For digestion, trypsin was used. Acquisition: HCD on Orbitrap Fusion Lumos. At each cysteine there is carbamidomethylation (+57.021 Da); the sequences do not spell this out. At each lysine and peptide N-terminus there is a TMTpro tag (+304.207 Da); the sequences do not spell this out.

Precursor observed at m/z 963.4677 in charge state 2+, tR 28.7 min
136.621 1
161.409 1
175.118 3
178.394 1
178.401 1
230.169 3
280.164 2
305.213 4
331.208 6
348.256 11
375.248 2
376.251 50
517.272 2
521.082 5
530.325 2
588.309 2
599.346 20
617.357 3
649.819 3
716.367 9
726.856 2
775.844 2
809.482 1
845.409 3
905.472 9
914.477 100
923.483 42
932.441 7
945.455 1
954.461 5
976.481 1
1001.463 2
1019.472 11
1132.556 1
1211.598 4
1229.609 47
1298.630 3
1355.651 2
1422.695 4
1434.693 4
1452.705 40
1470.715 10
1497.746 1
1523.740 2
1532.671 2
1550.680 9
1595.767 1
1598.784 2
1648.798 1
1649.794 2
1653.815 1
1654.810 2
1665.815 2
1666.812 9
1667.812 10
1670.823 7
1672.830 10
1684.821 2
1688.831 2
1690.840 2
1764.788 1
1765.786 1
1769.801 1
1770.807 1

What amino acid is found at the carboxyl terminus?
R, that is, arginine.

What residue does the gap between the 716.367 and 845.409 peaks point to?
The gap amounts to 129.042; the matching residue is glutamate (E) at residue mass 129.043.

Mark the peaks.
| m/z | ion |
|---|---|
| 175.118 | y1 |
| 331.208 | y3 |
| 517.272 | y5 |
| 588.309 | y6 |
| 716.367 | y8 |
| 845.409 | y9 |
| 932.441 | y10 |
| 1019.472 | y11 |
| 1132.556 | y12 |
| 1229.609 | y13 |
| 1550.680 | y16 |
| 775.844 | y16++ |
| 376.251 | b1 |
| 530.325 | b3 |
| 1001.463 | y11-H2O |
| 1211.598 | y13-H2O |
| 1298.630 | y14-H3PO4 |
| 649.819 | y14-H3PO4++ |
| 1355.651 | y15-H3PO4 |
| 1452.705 | y16-H3PO4 |
| 1532.671 | y16-H2O |
| 726.856 | y16-H3PO4++ |
| 599.346 | b4-H3PO4 |
| 809.482 | b6-H3PO4 |
| 976.481 | b7-H2O |
| 1497.746 | b14-H3PO4 |
| 348.256 | a1 |
| 914.477 | precursor-H3PO4++ |
| 954.461 | precursor-H2O++ |
| 305.213 | tag ion |

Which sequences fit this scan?
APGS(ph)PLSSEGAAGEGVR
Confidence: near certain, 99%

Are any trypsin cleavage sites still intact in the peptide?
Zero.